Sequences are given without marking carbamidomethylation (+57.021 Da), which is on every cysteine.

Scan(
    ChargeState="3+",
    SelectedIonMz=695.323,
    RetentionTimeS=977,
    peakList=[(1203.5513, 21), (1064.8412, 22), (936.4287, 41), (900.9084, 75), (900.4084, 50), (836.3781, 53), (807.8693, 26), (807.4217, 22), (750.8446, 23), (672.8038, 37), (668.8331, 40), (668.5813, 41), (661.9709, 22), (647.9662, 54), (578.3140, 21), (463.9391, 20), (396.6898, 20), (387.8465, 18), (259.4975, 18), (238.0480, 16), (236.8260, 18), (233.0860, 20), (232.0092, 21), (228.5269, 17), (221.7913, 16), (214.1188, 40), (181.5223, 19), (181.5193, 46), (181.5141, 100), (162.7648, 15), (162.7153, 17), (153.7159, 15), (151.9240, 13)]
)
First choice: AAAAGAGNGVGTHAM[Oxidation]GDNAGAGAAK (confidence 90%)
Modifications: oxidation on M15 | Formula: C82H134N30O32S | Calculated monoisotopic mass: 2082.9501 Da | Bond coverage: 7 of 24 | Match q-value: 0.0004 | Organism: Chlamydomonas reinhardtii | Neutral mass: 2082.947 Da | Order not shown by the fragments: G5-A6, G9-V10, G11-K25
Ions assigned: 214.1188 [b(3)]; 647.9662 [y(23)^3]; 672.8038 [y(15)^2]; 750.8446 [y(17)^2]; 807.8693 [y(18)^2]; 836.3781 [y(19)^2]; 900.4084 [y(21)^2]; 900.9084 [y(21)^2 M+1]

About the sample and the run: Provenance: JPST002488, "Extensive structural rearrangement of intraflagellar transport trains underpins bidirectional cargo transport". Sample: Chlamydomonas reinhardtii. Sample details: strain: CC-4422 (dhc1b-3, mt+); genotype: dhc1b-3 temperature-sensitive dynein-2 heavy chain mutant; material: cilia; treatment: 34 °C for 10 hours, in situ DSSO cross-linking; medium: Tris-acetate-phosphate (TAP); extract: DSSO cross-linked peptides, size exclusion chromatography fraction; fraction: SEC C4. Digestion enzyme: trypsin. The instrument in this experiment was Orbitrap Eclipse.